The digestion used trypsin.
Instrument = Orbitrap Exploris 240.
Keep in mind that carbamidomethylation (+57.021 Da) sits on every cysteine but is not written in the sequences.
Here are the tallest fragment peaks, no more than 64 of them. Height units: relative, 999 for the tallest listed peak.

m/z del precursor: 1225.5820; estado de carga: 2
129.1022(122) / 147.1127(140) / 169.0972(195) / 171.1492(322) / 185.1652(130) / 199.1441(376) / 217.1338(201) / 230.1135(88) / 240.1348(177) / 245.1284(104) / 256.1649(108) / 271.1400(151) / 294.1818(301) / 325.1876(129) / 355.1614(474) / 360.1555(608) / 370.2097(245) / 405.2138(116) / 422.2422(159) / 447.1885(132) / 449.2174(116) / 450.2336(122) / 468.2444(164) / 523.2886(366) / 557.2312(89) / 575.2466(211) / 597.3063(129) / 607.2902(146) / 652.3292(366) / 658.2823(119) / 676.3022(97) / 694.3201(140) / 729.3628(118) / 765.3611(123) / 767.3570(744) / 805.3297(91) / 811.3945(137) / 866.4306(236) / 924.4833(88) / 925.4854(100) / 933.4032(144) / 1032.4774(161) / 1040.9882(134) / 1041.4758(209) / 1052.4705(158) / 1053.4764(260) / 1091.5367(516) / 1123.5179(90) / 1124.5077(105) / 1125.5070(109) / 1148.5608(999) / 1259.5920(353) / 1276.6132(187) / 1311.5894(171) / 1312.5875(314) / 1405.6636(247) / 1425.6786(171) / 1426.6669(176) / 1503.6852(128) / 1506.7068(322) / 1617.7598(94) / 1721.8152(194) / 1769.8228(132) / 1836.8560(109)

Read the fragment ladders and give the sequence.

Taking the precursor at m/z 1225.5820 with its charge of 2+, we get a neutral mass of 2449.149 Da.

In the y series, reading runs from the C-terminus and begins at water plus a proton (19.018):
y1 147.1127: +128.0949 = K
y2 294.1818: +147.0691 = F
y3 422.2422: +128.0604 = Q
y4 523.2886: +101.0464 = T
y5 652.3292: +129.0406 = E
y6 767.3570: +115.0278 = D
y7 866.4306: +99.0736 = V
y9 1091.5367: +225.1061 = a gap consistent with P + Q
y10 1148.5608: +57.0241 = G
y11 1276.6132: +128.0524 = Q
y12 1405.6636: +129.0504 = E
y13 1506.7068: +101.0432 = T
y15 1721.8152: +215.1084 = a gap consistent with K + S, or N + T, or Q + S
y16 1836.8560: +115.0408 = D
From the last y ion to the intact peptide (MH+): 613.30 = a gap of unknown composition

The b ions, taken from the N-terminus, build up from a proton (1.007):
b2 199.1441: +198.1368 = maybe V + V
b3 256.1649: +57.0208 = G
b4 370.2097: +114.0448 = N
b 729.3628: +359.1531 = a gap of unknown composition

Between the cleavages of b 370.2097 and y 1836.8560, by the precursor mass: 244.10 = a gap consistent with M(+15.99) + P

The steps fix (198.1368 Da)GN(244.10 Da)D(215.1084 Da)TEQG(225.1061 Da)VDETQFK, where a mass stands for residues that they leave open.

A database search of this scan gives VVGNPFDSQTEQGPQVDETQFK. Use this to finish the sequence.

198.1368 Da is VV, whose residues add up to 198.137.
244.10 Da is PF, whose residues add up to 244.121.
215.1084 Da is SQ, whose residues add up to 215.091.
225.1061 Da is PQ, whose residues add up to 225.111.
Peptide mass: 2449.140 Da (calculated).

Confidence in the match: high
Identified fragments:
- 129.1022: y1-H2O
- 147.1127: y1
- 171.1492: a2
- 199.1441: b2
- 217.1338: internal PF-CO
- 230.1135: internal QT
- 245.1284: internal PF
- 256.1649: b3
- 271.1400: internal VGN
- 294.1818: y2
- 325.1876: internal PQV
- 360.1555: internal PFD
- 370.2097: b4
- 405.2138: y3-NH3
- 422.2422: y3
- 447.1885: internal PFDS
- 450.2336: b5-NH3
- 523.2886: y4
- 575.2466: internal PFDSQ
- 597.3063: b6-NH3
- 652.3292: y5
- 694.3201: y12-H2O^2
- 729.3628: b7
- 767.3570: y6
- 866.4306: y7
- 1032.4774: y18-NH3^2
- 1040.9882: y18^2
- 1091.5367: y9
- 1148.5608: y10
- 1259.5920: y11-NH3
- 1276.6132: y11
- 1405.6636: y12
- 1506.7068: y13
- 1617.7598: y14-NH3
- 1721.8152: y15
- 1836.8560: y16